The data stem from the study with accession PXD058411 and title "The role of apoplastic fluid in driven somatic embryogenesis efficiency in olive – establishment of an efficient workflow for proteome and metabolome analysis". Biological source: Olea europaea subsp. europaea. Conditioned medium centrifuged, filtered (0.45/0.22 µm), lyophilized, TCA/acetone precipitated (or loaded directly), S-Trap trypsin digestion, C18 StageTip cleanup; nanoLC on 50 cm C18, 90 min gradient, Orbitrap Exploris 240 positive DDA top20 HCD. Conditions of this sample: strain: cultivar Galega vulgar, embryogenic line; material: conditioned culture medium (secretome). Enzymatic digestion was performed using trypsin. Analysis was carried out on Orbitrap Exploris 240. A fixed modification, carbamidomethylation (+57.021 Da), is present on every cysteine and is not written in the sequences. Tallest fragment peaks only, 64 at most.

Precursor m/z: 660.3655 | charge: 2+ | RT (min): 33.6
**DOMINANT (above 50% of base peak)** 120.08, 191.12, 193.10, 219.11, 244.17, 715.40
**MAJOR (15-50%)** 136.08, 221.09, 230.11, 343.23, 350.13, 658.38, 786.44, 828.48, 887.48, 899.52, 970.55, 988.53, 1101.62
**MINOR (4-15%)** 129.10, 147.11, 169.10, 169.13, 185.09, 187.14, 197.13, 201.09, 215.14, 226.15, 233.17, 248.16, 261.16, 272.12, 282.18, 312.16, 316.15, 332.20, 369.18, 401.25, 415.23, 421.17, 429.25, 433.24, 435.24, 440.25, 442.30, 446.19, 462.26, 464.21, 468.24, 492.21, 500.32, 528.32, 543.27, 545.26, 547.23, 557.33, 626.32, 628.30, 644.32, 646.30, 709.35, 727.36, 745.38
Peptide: AFLTTQTDVVPK
Posterior probability: 0.99
Close rivals: none found
Mods: none; Monoisotopic mass: 1318.7133 Da; Intensity explained: 58%; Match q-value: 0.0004; Protein match: glycerophosphodiester phosphodiesterase (OLEA9_A085544, A0A8S0PVG8); Residues: 595-606; Species: Olea europaea; Precursor neutral mass: 1318.716 Da
Fragment matches: a2 191.12, b2 219.11, y2 244.17, immonium F 120.08, y9 988.53, y6 658.38, y8 887.48, TQ internal 230.11, y10 1101.62, y3 343.23, y7 786.44, y1 147.11, y2-H2O 226.15, b3 332.20, LT internal 215.14, LT-CO internal 187.14, TDV internal 316.15, y4 442.30, y8-H2O^2+ 435.24, y1-H2O 129.10, FL internal 261.16, y5 557.33, FL-CO internal 233.17, VP internal 197.13, VP-CO internal 169.13, b4 433.24